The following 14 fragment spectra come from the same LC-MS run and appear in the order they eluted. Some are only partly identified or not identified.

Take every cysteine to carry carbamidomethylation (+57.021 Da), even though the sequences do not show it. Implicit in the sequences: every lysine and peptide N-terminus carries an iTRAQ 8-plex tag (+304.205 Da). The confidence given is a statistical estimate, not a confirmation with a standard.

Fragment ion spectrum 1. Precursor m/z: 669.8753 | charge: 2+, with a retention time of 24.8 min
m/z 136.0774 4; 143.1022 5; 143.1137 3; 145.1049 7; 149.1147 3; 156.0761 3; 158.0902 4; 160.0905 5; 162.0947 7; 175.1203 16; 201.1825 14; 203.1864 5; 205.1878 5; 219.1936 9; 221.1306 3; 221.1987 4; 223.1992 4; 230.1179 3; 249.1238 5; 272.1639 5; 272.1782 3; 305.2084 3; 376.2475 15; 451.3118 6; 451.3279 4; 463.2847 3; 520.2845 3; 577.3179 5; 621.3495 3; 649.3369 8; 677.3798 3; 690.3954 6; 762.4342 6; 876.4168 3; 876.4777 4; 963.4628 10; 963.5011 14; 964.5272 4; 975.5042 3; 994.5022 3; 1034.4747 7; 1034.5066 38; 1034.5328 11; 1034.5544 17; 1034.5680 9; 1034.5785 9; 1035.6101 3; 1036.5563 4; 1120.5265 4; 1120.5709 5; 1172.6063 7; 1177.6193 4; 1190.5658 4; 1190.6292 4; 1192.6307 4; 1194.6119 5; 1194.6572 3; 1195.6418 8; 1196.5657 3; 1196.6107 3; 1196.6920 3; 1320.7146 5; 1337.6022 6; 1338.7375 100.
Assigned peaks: {"158.0902": "y1-NH3", "175.1203": "y1", "376.2475": "b1", "463.2847": "b2", "577.3179": "y5", "649.3369": "b4", "690.3954": "y6", "762.4342": "b5", "876.4777": "y8", "963.5011": "y9", "994.5022": "b7", "1338.7375": "precursor"}
Best hit: ASGELMTVAR (90%)

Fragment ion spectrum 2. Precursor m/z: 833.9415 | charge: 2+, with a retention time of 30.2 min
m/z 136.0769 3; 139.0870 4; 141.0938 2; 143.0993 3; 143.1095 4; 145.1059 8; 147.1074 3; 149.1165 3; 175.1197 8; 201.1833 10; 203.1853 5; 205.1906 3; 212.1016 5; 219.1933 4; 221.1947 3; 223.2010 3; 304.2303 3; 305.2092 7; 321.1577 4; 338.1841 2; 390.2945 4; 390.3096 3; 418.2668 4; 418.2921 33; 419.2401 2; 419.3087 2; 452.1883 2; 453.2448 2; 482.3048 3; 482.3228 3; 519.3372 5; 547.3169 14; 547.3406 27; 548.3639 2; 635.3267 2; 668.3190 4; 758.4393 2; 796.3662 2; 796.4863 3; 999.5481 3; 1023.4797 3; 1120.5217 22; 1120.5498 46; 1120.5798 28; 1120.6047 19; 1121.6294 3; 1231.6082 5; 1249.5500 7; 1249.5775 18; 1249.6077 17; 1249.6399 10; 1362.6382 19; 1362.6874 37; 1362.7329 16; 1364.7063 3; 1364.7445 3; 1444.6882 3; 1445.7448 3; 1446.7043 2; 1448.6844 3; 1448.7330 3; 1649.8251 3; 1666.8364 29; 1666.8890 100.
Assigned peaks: {"136.0769": "imm(Y)", "175.1197": "y1", "321.1577": "y2-NH3", "338.1841": "y2", "390.2945": "a1", "418.2921": "b1", "452.1883": "y3-NH3", "453.2448": "internal PNLQ", "519.3372": "a2", "547.3406": "b2", "668.3190": "y5", "758.4393": "b4", "796.3662": "y6", "1120.5498": "y9", "1231.6082": "y10-H2O", "1249.6077": "y10", "1666.8890": "precursor"}
Best hit: LEPNLQAQMYR (99%)

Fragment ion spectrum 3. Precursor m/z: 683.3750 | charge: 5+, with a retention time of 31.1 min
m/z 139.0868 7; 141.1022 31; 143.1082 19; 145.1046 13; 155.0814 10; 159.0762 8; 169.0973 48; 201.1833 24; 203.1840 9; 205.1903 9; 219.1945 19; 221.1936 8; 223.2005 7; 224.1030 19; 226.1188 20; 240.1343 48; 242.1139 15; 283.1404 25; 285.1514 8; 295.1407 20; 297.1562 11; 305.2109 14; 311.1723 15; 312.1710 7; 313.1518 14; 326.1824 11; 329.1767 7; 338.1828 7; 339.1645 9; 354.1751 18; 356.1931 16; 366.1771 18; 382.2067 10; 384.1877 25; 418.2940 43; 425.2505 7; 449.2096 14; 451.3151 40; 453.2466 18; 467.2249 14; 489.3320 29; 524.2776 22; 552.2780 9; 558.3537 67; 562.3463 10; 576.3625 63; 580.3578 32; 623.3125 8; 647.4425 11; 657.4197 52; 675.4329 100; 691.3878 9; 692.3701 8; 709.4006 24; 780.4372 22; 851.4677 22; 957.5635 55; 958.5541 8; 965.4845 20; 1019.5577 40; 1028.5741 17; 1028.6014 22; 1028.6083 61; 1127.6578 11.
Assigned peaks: {"141.1022": "internal PA-CO", "155.0814": "internal PG", "159.0762": "internal AS", "169.0973": "internal PA", "224.1030": "internal PGS-H2O", "226.1188": "internal PAG", "240.1343": "internal AAP", "242.1139": "internal PGS", "283.1404": "internal PAGG", "297.1562": "internal AAPG", "305.2109": "intact tag", "311.1723": "internal AAPA", "313.1518": "internal APGS", "354.1751": "internal PAGGA", "382.2067": "y4-NH3²⁺", "384.1877": "internal PGSAA", "418.2940": "b1", "451.3151": "y1", "453.2466": "y6-NH3²⁺", "489.3320": "b2", "558.3537": "b3-H2O", "562.3463": "y2-H2O", "576.3625": "b3", "580.3578": "y2", "657.4197": "b4-H2O", "675.4329": "b4", "691.3878": "y3-H2O", "692.3701": "y3-NH3", "709.4006": "y3", "780.4372": "y4", "851.4677": "y5", "957.5635": "b8", "1019.5577": "y7", "1028.6014": "b9", "1127.6578": "b10"}
Best hit: LASVPAGGAVAVSAAPGSAAPAAGSTPAAAEEK (90%)

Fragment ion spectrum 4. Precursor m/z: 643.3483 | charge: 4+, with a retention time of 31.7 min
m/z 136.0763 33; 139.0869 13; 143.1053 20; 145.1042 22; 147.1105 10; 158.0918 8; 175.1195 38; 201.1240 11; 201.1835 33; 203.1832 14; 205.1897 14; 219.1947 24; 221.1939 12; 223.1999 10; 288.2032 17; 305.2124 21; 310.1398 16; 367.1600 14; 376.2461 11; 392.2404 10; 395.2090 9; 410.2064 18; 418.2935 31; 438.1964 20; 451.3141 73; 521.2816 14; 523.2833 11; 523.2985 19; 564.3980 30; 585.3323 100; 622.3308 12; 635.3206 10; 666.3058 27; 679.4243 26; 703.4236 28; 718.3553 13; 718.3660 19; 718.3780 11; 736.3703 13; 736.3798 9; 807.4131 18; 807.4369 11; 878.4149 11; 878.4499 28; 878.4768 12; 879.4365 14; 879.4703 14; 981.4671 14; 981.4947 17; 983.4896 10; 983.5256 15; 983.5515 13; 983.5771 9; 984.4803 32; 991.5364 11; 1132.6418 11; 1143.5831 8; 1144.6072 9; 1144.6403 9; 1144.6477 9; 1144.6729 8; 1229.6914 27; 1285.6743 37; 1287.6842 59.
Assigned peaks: {"136.0763": "imm(Y)", "305.2124": "intact tag", "392.2404": "b1", "451.3141": "y1", "521.2816": "b2", "564.3980": "y2", "635.3206": "b3", "679.4243": "y3", "718.3660": "b4-H2O", "736.3798": "b4", "807.4131": "b5", "878.4499": "b6", "991.5364": "b7"}
Best hit: SENTAALSTYPPNGAIDLK (99%)

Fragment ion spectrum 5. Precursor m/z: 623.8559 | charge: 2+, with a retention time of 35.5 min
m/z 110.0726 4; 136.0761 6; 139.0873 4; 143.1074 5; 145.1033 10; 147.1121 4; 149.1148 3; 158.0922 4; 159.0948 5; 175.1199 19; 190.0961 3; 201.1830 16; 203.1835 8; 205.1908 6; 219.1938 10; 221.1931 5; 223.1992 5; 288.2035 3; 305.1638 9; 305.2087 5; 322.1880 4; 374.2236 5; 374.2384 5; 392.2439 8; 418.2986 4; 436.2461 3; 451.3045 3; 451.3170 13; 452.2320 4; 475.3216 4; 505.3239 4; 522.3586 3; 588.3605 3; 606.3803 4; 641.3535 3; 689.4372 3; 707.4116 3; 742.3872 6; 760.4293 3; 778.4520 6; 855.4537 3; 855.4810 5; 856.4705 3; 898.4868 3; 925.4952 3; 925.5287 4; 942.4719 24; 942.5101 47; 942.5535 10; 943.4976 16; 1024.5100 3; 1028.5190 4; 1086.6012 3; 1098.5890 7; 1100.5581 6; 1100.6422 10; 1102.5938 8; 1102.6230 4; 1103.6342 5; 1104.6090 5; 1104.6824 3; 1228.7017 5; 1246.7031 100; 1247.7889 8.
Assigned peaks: {"158.0922": "y1-NH3", "175.1199": "y1", "305.1638": "y2-NH3", "322.1880": "y2", "392.2439": "b1", "452.2320": "y3-NH3", "505.3239": "b2", "588.3605": "b3-H2O", "606.3803": "b3", "707.4116": "b4", "742.3872": "y6", "778.4520": "b5", "855.4810": "y7", "925.5287": "b6", "1246.7031": "precursor"}
Best hit: SLTTAFFR (99%)

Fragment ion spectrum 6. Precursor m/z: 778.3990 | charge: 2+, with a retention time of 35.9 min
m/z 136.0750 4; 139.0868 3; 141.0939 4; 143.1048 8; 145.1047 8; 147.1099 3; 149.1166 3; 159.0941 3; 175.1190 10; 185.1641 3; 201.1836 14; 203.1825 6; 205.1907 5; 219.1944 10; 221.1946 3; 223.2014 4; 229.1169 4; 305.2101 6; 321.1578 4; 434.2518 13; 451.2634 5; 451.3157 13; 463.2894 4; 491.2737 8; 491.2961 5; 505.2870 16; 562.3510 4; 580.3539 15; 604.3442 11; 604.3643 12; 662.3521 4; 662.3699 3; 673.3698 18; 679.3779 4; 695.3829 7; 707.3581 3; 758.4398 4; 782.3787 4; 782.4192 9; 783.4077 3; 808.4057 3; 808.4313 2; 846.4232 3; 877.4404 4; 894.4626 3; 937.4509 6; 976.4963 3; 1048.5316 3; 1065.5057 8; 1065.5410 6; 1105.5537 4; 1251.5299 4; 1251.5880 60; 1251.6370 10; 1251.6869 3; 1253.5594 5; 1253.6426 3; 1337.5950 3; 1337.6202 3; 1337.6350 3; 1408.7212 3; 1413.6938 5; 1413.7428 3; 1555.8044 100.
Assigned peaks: {"136.0750": "imm(Y)", "159.0941": "imm(W)", "175.1190": "y1", "305.2101": "intact tag", "321.1578": "y2-NH3", "451.2634": "y3", "463.2894": "a1", "491.2961": "b1", "662.3521": "y5-NH3", "679.3779": "y5", "808.4313": "y6", "877.4404": "b4", "937.4509": "y7", "976.4963": "b5", "1065.5057": "y8", "1105.5537": "b6", "1555.8044": "precursor"}
Best hit: WQEEVELYR (90%)

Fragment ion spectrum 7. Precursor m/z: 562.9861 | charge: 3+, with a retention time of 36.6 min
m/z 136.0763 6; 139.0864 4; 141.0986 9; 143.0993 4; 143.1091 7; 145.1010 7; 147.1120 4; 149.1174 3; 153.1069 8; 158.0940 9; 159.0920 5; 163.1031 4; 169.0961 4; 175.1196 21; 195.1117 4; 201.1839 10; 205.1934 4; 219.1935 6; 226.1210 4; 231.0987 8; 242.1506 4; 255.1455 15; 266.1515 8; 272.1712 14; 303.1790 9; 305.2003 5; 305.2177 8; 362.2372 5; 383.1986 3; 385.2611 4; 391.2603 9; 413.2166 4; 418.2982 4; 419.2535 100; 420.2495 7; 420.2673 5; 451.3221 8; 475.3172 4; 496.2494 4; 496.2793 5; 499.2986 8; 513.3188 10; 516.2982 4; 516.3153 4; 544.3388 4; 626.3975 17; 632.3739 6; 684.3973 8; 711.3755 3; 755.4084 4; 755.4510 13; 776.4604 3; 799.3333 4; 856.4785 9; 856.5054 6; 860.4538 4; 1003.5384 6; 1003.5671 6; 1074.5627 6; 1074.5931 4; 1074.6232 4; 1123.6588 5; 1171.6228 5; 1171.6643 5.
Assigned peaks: {"158.0940": "y1-NH3", "169.0961": "internal PA", "175.1196": "y1", "195.1117": "internal PP", "231.0987": "internal TE", "242.1506": "internal LQ", "255.1455": "y2-NH3", "266.1515": "internal PPA", "272.1712": "y2", "385.2611": "y3", "391.2603": "a1", "413.2166": "internal PPAF", "419.2535": "b1", "496.2793": "y4-NH3", "513.3188": "y4", "516.3153": "b2", "626.3975": "y5", "684.3973": "b4", "755.4510": "y6", "856.4785": "y7", "1003.5671": "y8", "1074.5931": "y9", "1171.6643": "y10"}
Best hit: NPPAFTELQLPR (99%)

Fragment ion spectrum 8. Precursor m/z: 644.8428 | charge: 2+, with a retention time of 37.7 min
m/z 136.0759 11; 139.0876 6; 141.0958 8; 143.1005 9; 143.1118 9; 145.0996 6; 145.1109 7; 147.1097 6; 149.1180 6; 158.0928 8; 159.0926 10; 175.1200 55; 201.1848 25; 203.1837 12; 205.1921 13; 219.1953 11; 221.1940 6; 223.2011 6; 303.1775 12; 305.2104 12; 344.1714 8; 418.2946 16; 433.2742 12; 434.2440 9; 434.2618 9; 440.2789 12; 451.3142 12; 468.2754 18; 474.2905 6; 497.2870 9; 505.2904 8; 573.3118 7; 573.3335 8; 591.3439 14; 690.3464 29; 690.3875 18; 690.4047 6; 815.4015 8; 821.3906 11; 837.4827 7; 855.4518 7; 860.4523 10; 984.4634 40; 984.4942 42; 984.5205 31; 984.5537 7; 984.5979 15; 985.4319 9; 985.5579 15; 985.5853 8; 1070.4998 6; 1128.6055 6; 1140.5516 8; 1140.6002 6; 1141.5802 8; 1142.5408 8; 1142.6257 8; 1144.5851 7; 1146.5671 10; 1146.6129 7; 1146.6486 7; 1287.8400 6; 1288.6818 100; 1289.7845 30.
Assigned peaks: {"158.0928": "y1-NH3", "175.1200": "y1", "305.2104": "intact tag", "434.2618": "b1", "505.2904": "b2", "855.4518": "y7", "1288.6818": "precursor"}
Best hit: EAFSLFDR (55%)

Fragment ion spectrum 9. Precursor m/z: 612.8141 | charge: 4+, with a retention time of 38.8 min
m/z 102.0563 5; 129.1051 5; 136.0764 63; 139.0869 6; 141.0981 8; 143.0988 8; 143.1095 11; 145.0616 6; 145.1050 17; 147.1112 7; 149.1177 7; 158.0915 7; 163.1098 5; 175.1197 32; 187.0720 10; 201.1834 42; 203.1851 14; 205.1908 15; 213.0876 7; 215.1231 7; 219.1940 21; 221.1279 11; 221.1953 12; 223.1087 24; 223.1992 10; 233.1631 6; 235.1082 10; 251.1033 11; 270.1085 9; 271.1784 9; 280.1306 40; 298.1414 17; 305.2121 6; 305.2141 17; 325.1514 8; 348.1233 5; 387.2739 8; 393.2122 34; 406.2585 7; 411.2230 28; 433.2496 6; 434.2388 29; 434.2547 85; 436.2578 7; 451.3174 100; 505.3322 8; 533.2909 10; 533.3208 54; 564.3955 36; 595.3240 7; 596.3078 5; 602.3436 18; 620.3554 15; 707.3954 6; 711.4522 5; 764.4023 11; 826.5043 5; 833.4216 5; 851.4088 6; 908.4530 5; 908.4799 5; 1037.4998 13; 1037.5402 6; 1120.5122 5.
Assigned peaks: {"136.0764": "imm(Y)", "145.0616": "internal SG", "187.0720": "internal GE", "223.1087": "internal SY-CO", "235.1082": "internal FS", "251.1033": "internal SY", "305.2121": "intact tag", "406.2585": "a1", "434.2547": "b1", "451.3174": "y1", "505.3322": "a2", "533.3208": "b2", "564.3955": "y2", "602.3436": "b3-H2O", "620.3554": "b3", "707.3954": "b4", "764.4023": "b5", "826.5043": "y4", "833.4216": "b6-H2O", "908.4530": "b7", "1037.4998": "b8"}
Best hit: EVSSGSGETFSYSDFLK (99%)

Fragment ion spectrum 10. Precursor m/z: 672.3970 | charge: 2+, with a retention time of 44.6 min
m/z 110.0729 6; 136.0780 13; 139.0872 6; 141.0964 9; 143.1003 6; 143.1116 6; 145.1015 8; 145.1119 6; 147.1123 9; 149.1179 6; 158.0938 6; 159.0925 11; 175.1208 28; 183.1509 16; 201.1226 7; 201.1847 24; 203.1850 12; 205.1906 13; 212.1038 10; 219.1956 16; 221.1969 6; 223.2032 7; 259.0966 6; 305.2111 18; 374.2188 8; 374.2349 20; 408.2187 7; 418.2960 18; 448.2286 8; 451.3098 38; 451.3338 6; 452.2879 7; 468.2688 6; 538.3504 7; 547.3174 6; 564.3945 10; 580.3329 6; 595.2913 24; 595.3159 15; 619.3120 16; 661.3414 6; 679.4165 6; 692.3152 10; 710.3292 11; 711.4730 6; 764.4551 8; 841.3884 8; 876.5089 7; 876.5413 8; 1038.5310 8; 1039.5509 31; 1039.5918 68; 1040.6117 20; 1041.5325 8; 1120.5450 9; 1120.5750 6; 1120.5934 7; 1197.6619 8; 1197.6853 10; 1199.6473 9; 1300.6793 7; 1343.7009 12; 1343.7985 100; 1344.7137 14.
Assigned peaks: {"136.0780": "imm(Y)", "158.0938": "y1-NH3", "175.1208": "y1", "374.2188": "y6-NH3²⁺", "452.2879": "b1", "580.3329": "b2", "679.4165": "b3", "764.4551": "y6"}
Best hit: FQVLLTYR (90%)

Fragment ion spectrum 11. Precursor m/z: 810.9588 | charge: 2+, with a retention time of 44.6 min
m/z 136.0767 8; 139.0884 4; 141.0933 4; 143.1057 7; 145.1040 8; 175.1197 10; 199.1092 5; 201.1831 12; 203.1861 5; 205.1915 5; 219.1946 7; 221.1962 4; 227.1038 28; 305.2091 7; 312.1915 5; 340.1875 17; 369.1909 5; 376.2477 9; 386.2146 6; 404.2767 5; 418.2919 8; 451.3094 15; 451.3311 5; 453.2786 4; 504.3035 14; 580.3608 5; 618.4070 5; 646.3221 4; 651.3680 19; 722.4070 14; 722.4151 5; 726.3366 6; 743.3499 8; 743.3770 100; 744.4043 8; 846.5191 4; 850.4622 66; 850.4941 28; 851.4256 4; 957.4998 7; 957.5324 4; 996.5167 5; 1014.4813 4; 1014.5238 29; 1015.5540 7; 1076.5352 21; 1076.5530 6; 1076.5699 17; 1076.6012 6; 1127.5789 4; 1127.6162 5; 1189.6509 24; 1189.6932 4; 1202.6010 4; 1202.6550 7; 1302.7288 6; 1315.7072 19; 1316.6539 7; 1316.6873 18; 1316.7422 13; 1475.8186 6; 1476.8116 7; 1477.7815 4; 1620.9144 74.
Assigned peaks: {"175.1197": "y1", "369.1909": "y3-NH3", "386.2146": "y3", "1620.9144": "precursor"}
Best hit: GNAMALFILPNR (60%)

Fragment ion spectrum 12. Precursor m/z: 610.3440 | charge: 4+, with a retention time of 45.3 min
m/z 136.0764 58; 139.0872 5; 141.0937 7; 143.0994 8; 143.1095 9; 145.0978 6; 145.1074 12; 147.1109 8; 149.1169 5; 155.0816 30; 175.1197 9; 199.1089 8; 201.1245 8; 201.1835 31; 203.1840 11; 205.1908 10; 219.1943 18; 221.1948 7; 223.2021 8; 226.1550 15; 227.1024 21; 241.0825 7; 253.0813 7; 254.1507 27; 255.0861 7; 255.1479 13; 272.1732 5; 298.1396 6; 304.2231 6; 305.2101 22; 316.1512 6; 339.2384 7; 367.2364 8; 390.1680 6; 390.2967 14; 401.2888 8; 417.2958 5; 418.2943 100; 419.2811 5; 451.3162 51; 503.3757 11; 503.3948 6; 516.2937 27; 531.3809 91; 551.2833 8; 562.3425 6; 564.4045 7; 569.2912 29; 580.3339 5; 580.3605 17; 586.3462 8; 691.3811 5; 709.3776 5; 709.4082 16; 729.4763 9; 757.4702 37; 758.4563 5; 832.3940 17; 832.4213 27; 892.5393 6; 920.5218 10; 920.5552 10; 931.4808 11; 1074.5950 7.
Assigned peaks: {"136.0764": "imm(Y)", "155.0816": "internal PG", "199.1089": "internal PE-CO", "201.1245": "internal LS", "227.1024": "internal PE", "254.1507": "internal PGV", "298.1396": "internal LSD-H2O", "305.2101": "intact tag", "316.1512": "internal LSD", "390.1680": "internal PEY", "390.2967": "a1", "418.2943": "b1", "451.3162": "y1", "503.3948": "a2", "531.3809": "b2", "562.3425": "y2-H2O", "569.2912": "internal PGVLSD", "580.3605": "y2", "691.3811": "y3-H2O", "709.4082": "y3", "729.4763": "a4", "757.4702": "b4", "892.5393": "a5", "920.5552": "b5", "1074.5950": "b7"}
Best hit: LLPEYPGVLSDIQEEK (99%)

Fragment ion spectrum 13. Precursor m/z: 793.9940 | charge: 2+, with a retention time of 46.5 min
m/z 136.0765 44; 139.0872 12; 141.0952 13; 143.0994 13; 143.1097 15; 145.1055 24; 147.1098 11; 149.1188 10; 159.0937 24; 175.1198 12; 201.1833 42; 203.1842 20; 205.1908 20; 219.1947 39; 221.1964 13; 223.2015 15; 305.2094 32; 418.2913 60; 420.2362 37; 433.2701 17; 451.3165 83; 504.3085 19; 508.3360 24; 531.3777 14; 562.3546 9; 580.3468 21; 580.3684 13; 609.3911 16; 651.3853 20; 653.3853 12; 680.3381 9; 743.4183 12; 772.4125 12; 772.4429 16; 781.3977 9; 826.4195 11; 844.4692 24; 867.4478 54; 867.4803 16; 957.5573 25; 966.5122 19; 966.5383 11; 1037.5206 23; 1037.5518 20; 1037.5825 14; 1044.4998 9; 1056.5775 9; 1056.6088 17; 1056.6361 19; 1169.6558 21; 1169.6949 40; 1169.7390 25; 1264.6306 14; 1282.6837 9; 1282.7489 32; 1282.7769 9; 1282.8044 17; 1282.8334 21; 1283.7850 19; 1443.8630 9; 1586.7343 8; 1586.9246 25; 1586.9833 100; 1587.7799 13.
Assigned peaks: {"175.1198": "y1", "418.2913": "b1", "531.3777": "b2", "743.4183": "y8", "844.4692": "y9", "957.5573": "y10", "1056.6088": "y11", "1169.6949": "y12", "1586.9833": "precursor"}
Best hit: IIVLTAAAQGIGR (90%)

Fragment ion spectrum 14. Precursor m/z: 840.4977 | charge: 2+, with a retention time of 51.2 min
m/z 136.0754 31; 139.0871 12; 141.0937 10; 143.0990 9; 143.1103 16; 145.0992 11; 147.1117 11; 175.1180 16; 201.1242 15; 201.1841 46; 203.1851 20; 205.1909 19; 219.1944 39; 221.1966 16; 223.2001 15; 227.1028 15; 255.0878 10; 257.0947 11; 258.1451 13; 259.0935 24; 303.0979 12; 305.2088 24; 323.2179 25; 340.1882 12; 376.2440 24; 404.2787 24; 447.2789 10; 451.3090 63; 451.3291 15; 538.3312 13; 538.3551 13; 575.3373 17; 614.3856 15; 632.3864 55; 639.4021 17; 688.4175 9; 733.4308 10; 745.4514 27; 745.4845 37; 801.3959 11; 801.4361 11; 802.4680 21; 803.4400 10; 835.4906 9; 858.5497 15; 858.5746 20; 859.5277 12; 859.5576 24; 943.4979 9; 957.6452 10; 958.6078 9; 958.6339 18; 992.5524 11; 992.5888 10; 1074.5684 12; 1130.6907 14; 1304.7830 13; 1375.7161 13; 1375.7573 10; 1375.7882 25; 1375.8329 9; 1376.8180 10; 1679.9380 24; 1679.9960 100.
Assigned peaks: {"175.1180": "y1", "305.2088": "intact tag", "376.2440": "b1", "447.2789": "b2", "575.3373": "b3", "688.4175": "b4", "835.4906": "b5", "992.5888": "y8", "1304.7830": "y11", "1375.7882": "b10-NH3"}
Best hit: AAQIFITELTLR (90%)

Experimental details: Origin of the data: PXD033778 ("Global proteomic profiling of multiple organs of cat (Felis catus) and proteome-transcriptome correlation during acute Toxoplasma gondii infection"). Sample: Felis catus. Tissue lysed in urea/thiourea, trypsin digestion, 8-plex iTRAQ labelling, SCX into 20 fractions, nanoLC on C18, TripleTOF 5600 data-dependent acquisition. Recorded for this sample: time: 7 days post-infection. Proteins were proteolysed with trypsin. Measured on TripleTOF 5600.